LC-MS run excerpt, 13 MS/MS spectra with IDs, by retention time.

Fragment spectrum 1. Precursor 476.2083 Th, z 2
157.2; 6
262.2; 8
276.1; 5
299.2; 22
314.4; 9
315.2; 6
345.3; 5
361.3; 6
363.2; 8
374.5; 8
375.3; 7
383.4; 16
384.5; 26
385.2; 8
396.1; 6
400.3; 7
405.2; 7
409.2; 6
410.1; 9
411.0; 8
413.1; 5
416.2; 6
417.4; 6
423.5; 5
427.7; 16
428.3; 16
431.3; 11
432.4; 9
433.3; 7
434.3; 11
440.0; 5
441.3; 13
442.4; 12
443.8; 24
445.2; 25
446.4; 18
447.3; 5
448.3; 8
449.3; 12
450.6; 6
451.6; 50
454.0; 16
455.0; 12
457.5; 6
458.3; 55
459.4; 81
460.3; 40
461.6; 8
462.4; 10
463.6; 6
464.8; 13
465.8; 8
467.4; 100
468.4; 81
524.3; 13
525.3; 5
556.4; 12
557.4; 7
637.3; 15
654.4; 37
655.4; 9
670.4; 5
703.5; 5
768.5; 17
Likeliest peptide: ADQIDDM(ox)K
Reliability: good
Precursor mass error: +0.6 ppm
Residues whose order the peaks leave open: A1-D2, D6-K8
Peak assignments: y3 at 409.2; y4 at 524.3; y5 at 637.3; y6++ at 383.4; b4 at 428.3; y2-H2O at 276.1; b4-H2O at 410.1; a4 at 400.3; precursor-H2O++ at 467.4

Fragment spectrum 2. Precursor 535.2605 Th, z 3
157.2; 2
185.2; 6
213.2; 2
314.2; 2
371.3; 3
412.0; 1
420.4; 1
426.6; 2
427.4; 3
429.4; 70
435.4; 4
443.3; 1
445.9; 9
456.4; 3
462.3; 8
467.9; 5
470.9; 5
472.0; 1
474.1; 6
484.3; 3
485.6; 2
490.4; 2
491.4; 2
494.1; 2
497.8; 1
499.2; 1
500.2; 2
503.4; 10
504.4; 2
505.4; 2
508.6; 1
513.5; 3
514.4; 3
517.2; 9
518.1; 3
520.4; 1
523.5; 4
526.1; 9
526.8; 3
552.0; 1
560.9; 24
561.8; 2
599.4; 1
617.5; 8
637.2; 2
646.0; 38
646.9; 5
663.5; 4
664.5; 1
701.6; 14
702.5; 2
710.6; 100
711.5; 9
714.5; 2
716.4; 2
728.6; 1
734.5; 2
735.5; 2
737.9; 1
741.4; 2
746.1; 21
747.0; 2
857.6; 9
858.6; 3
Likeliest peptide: LAEGLDDGKTNNSNR
Reliability: firm
Precursor mass error: -0.1 ppm
Residues whose order the peaks leave open: G8-N11, N12-R15
Peak assignments: y4 at 490.4; y8++ at 445.9; y9++ at 503.4; y10++ at 560.9; y11++ at 617.5; y12++ at 646.0; y13++ at 710.6; y14++ at 746.1; b2 at 185.2; b3 at 314.2; b4 at 371.3; b5 at 484.3; y13-H2O++ at 701.6

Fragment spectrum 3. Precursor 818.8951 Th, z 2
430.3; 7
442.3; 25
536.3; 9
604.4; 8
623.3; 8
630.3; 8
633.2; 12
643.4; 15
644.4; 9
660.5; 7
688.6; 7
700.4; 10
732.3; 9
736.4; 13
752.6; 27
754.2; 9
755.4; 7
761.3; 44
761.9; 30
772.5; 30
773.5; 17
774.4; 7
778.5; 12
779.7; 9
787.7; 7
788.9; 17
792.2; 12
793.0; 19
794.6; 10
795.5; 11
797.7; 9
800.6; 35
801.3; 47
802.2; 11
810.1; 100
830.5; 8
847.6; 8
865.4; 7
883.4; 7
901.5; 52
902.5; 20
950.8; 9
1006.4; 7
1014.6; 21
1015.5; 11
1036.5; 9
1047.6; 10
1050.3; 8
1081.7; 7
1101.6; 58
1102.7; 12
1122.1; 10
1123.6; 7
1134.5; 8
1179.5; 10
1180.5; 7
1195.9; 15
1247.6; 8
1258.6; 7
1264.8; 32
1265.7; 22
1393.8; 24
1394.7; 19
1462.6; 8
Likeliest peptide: DKEYSLEENSPGIR
Reliability: firm
Precursor mass error: +1.0 ppm
Residues whose order the peaks leave open: N9-S10, P11-I13
Peak assignments: y4 at 442.3; y6 at 643.4; y7 at 772.5; y8 at 901.5; y9 at 1014.6; y10 at 1101.6; y11 at 1264.8; y12 at 1393.8; y13++ at 761.3; b4 at 536.3; b5 at 623.3; b6 at 736.4; b7 at 865.4; b13 at 1462.6; y8-H2O at 883.4; y11-NH3 at 1247.6; y13-H2O++ at 752.6; precursor-H2O++ at 810.1; y7 isotope at 773.5; y8 isotope at 902.5; y9 isotope at 1015.5; y10 isotope at 1102.7; y11 isotope at 1265.7; y12 isotope at 1394.7

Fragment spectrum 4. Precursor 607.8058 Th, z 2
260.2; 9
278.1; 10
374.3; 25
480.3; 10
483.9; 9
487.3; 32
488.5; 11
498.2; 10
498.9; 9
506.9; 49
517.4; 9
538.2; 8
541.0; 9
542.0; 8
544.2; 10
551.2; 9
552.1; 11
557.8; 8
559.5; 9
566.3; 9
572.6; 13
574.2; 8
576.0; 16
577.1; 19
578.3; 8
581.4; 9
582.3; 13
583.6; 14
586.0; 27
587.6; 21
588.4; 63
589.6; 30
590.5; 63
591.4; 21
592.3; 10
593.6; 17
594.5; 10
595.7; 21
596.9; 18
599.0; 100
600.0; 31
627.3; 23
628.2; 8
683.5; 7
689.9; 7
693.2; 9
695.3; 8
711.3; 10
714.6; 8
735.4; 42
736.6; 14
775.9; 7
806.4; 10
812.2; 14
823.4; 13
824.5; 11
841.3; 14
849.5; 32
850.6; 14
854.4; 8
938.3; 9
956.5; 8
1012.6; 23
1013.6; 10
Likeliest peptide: SDYNFTINIK
Reliability: firm
Precursor mass error: -0.7 ppm
Residues whose order the peaks leave open: S1-D2, I9-K10
Peak assignments: y2 at 260.2; y3 at 374.3; y4 at 487.3; y5 at 588.4; y6 at 735.4; y7 at 849.5; y8 at 1012.6; y8++ at 506.9; b4 at 480.3; b5 at 627.3; b7-H2O at 823.4; precursor-H2O++ at 599.0; y4 isotope at 488.5; b5 isotope at 628.2; y6 isotope at 736.6; y7 isotope at 850.6; y8 isotope at 1013.6

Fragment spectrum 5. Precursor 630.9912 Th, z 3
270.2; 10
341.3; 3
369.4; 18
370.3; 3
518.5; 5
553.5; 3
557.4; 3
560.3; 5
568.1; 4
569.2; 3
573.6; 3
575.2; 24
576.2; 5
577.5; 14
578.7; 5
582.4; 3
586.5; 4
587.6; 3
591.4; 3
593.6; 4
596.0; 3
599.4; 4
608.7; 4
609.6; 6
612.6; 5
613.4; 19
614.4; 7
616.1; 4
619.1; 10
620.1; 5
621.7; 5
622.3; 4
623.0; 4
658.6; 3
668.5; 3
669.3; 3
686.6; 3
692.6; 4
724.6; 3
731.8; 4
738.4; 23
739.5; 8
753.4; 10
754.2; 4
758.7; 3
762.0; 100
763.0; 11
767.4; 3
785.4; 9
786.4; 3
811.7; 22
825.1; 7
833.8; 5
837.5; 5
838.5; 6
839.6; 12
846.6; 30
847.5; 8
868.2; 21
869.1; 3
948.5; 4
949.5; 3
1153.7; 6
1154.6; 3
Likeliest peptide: GVLVPTEGTSLVYGNDNR
Reliability: good
Precursor mass error: +1.8 ppm
Residues whose order the peaks leave open: G1-V2, P5-G8, T9-L11, G14-R18
Peak assignments: y5 at 575.2; y6 at 738.4; y7 at 837.5; y14++ at 762.0; y15++ at 811.7; y16++ at 868.2; b3 at 270.2; b4 at 369.4; b8 at 753.4; b12 at 1153.7; b12++ at 577.5; b4 isotope at 370.3; y5 isotope at 576.2; y6 isotope at 739.5; b12 isotope at 1154.6

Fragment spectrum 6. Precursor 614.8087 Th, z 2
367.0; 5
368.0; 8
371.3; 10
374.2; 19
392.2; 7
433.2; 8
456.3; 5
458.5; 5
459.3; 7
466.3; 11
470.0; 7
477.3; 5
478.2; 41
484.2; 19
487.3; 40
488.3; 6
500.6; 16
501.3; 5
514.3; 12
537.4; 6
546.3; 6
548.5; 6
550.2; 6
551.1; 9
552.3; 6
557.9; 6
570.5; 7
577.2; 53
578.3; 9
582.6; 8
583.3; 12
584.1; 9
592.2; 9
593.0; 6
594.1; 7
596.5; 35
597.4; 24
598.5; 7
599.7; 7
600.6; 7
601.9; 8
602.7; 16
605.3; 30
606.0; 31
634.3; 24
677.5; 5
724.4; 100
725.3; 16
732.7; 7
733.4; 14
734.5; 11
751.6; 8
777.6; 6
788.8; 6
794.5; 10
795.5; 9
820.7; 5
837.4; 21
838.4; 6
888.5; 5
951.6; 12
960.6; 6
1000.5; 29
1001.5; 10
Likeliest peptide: EVYLFVDESK
Reliability: firm
Precursor mass error: +0.4 ppm
Residues whose order the peaks leave open: E1-V2, D7-K10
Peak assignments: y4 at 478.2; y5 at 577.2; y6 at 724.4; y7 at 837.4; y8 at 1000.5; b3 at 392.2; b3-H2O at 374.2; b4-H2O at 487.3; b5-H2O at 634.3; b6-H2O at 733.4; a4 at 477.3; precursor-H2O++ at 606.0; b4-H2O isotope at 488.3; y5 isotope at 578.3; y6 isotope at 725.3; y8 isotope at 1001.5

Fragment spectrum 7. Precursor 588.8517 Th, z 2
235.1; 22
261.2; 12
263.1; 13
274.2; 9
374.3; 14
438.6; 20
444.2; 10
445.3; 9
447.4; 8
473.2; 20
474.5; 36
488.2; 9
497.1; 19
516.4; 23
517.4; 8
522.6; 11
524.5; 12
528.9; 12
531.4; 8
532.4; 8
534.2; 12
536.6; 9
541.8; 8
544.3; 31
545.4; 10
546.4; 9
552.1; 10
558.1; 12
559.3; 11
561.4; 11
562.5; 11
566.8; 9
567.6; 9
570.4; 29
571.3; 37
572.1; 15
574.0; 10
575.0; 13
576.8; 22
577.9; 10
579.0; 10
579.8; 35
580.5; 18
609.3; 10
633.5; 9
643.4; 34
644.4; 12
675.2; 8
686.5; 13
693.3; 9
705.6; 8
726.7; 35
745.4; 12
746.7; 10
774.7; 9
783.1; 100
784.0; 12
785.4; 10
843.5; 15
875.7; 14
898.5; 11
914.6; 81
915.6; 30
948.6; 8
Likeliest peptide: YVASIVAVLNK
Reliability: firm
Precursor mass error: -2.2 ppm
Residues whose order the peaks leave open: Y1-V2, S4-I5, N10-K11
Peak assignments: y2 at 261.2; y3 at 374.3; y4 at 473.2; y5 at 544.3; y6 at 643.4; y8 at 843.5; y9 at 914.6; b2 at 263.1; b5 at 534.2; a2 at 235.1; precursor-H2O++ at 579.8; y5 isotope at 545.4; y6 isotope at 644.4; y9 isotope at 915.6

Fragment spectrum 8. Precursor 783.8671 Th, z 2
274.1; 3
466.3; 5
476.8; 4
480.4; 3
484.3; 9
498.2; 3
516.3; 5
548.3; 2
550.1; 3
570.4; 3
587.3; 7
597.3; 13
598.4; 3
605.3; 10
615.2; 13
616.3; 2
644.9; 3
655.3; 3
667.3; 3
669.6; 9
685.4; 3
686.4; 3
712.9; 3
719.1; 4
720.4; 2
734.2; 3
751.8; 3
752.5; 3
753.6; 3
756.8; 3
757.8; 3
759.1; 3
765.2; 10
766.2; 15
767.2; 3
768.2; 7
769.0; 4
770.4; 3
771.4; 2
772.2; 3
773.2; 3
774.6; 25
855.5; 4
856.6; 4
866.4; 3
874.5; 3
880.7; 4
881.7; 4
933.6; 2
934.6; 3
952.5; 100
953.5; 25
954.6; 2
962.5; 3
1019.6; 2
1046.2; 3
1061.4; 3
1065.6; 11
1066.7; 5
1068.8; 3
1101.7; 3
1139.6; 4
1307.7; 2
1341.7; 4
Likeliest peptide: EVSWLPSYGPEM(ox)R
Reliability: firm
Precursor mass error: +0.8 ppm
Residues whose order the peaks leave open: E1-V2, S3-W4, P10-R13
Peak assignments: y4 at 548.3; y5 at 605.3; y6 at 768.2; y7 at 855.5; y8 at 952.5; y9 at 1065.6; y11++ at 669.6; b5 at 615.2; b8 at 962.5; b9 at 1019.6; b4-H2O at 484.3; b5-H2O at 597.3; precursor-H2O++ at 774.6; b5-H2O isotope at 598.4; b5 isotope at 616.3; y8 isotope at 953.5; y9 isotope at 1066.7

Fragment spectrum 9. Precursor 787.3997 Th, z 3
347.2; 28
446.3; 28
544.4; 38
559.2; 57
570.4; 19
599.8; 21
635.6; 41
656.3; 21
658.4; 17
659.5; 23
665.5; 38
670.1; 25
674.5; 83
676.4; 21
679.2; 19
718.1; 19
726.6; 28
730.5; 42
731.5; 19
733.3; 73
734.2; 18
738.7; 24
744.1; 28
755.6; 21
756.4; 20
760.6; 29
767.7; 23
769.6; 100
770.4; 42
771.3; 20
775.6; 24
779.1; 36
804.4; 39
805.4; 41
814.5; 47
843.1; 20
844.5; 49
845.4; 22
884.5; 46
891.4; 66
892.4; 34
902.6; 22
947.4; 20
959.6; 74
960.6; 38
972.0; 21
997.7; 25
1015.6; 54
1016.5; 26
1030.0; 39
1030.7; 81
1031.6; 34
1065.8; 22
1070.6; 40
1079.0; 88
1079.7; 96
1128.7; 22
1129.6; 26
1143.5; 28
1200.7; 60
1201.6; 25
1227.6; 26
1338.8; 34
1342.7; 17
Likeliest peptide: IVETQEAISQVASISAGDEEVGK
Reliability: good
Precursor mass error: +0.8 ppm
Residues whose order the peaks leave open: I1-T4, Q5-I8, S9-V11, D18-V21, G22-K23
Peak assignments: y6 at 676.4; y7 at 733.3; y8 at 804.4; y9 at 891.4; y9++ at 446.3; y15++ at 738.7; y19++ at 959.6; b8 at 884.5; b11++ at 599.8; b12++ at 635.6; b13++ at 679.2; b15++ at 779.1; b16++ at 814.5; b17++ at 843.1; b21++ at 1079.0; y6-H2O at 658.4; b13-H2O++ at 670.1; b14-H2O++ at 726.6; b16-H2O++ at 805.4; y7 isotope at 734.2; y9 isotope at 892.4

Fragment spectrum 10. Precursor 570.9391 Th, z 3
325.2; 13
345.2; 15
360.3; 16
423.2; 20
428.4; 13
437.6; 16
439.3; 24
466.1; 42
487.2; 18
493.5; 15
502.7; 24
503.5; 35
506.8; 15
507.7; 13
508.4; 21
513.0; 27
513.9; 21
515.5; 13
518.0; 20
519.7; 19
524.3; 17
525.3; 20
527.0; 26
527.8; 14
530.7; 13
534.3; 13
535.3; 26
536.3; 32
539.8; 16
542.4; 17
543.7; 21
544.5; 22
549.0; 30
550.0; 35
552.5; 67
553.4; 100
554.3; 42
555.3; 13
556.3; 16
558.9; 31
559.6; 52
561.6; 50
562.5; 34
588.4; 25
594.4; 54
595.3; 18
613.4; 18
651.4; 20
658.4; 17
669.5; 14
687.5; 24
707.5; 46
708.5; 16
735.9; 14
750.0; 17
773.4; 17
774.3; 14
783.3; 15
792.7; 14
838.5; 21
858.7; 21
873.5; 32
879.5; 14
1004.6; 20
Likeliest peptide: QSVSSVVGEMLQDGM(ox)K
Reliability: good
Precursor mass error: -0.6 ppm
Residues whose order the peaks leave open: Q1-V6, G8-E9, D13-K16
Peak assignments: y4 at 466.1; y5 at 594.4; y6 at 707.5; y7 at 838.5; y9++ at 513.0; b6 at 588.4; b7 at 687.5; b9 at 873.5; b9++ at 437.6; b10 at 1004.6; b11++ at 559.6; b7-H2O at 669.5; y5 isotope at 595.3; y6 isotope at 708.5

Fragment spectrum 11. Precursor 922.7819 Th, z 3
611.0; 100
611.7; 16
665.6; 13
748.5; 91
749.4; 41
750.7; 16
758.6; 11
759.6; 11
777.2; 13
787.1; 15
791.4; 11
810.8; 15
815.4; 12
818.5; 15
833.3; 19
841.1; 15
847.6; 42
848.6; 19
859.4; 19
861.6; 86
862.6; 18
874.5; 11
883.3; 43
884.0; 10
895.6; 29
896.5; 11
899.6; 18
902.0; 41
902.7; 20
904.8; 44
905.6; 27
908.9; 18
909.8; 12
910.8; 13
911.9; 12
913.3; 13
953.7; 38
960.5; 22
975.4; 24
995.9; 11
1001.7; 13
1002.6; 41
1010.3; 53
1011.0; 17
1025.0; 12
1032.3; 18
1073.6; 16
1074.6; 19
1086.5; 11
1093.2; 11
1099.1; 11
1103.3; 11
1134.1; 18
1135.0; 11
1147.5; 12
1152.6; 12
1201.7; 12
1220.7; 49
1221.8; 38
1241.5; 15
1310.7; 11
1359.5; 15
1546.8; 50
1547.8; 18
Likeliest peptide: GVESQGM(ox)ILAAGDDGEPYVLPFTQGAK
Reliability: good
Precursor mass error: +0.7 ppm
Residues whose order the peaks leave open: G1-E3, S4-I8, L9-A10, G12-E16, P17-Y18, P21-A26
Peak assignments: y7 at 748.5; y8 at 861.6; y9 at 960.5; y11 at 1220.7; y11++ at 611.0; y16++ at 847.6; y17++ at 883.3; y24++ at 1241.5; b8 at 818.5; b10 at 1002.6; b11 at 1073.6; b16 at 1546.8; b19++ at 953.7; b20++ at 1010.3; b26++ at 1310.7; y7 isotope at 749.4; y8 isotope at 862.6; y11 isotope at 1221.8; b16 isotope at 1547.8

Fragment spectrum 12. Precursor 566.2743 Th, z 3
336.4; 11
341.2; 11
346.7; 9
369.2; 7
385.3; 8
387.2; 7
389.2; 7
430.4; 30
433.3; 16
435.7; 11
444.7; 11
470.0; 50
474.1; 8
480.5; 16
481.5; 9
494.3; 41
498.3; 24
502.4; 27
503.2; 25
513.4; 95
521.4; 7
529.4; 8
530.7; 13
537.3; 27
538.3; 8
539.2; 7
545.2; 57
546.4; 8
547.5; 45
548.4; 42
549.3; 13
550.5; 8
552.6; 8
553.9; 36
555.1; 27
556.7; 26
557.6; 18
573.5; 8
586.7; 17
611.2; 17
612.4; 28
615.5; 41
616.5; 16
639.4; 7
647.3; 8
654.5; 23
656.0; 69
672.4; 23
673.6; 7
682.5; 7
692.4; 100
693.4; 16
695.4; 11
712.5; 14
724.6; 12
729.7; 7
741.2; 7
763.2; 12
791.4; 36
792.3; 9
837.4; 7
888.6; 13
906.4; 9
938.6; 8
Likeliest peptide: GDTLSVVSM(ox)VFDPEGK
Reliability: firm
Precursor mass error: -0.9 ppm
Residues whose order the peaks leave open: G1-D2, P13-K16
Peak assignments: y4 at 430.4; y5 at 545.2; y6 at 692.4; y6++ at 346.7; y7 at 791.4; y8 at 938.6; y8++ at 470.0; y9++ at 513.4; y11++ at 612.4; y12++ at 656.0; y13++ at 712.5; y14++ at 763.2; b4 at 387.2; b6 at 573.5; b7 at 672.4; b9 at 906.4; b4-H2O at 369.2; b10-H2O++ at 494.3; y5 isotope at 546.4; y6 isotope at 693.4; y7 isotope at 792.3

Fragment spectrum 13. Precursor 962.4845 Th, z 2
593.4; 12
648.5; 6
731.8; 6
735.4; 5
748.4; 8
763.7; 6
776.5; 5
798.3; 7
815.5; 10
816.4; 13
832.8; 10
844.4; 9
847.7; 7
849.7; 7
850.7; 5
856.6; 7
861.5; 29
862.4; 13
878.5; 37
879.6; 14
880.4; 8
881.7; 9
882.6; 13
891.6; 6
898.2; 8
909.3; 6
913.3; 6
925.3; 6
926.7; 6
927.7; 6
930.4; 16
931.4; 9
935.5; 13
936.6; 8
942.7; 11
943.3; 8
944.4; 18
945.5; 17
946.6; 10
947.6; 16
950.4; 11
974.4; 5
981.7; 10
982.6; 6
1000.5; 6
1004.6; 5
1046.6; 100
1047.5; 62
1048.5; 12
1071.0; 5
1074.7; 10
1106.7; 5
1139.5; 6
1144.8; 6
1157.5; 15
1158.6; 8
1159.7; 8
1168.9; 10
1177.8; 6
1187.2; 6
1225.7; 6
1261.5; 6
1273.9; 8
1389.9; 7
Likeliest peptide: FIFNENIPQDLGFVDR
Reliability: good
Precursor mass error: +0.9 ppm
Residues whose order the peaks leave open: F1-I2, F3-I7, P8-L11, G12-R16
Peak assignments: y5 at 593.4; y9 at 1046.6; y14++ at 832.8; b7 at 878.5; b6-NH3 at 748.4; b7-NH3 at 861.5; a8 at 947.6; b7-NH3 isotope at 862.4; b7 isotope at 879.6; y9 isotope at 1047.5

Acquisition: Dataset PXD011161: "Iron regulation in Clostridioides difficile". Sample from Clostridioides difficile 050-P50-2011. The study examines how Clostridioides difficile adapts to iron limitation and what role the ferric uptake regulator Fur plays, using transcriptomics, proteomics and metabolomics. Wild type and a fur mutant were grown in minimal medium with low (0.2 µM) or high (15 µM) iron and harvested in exponential phase. Recorded for this sample: material: cells (cytoplasmic proteome); genotype: wild type; treatment: high iron; dose: 15 µM iron; time: exponential growth phase; medium: Clostridium difficile minimal medium (CDMM). Digestion protease: trypsin. Run on LTQ Orbitrap Elite, fragmented with CID. Fragment masses are of low resolution, good to about 0.5 m/z.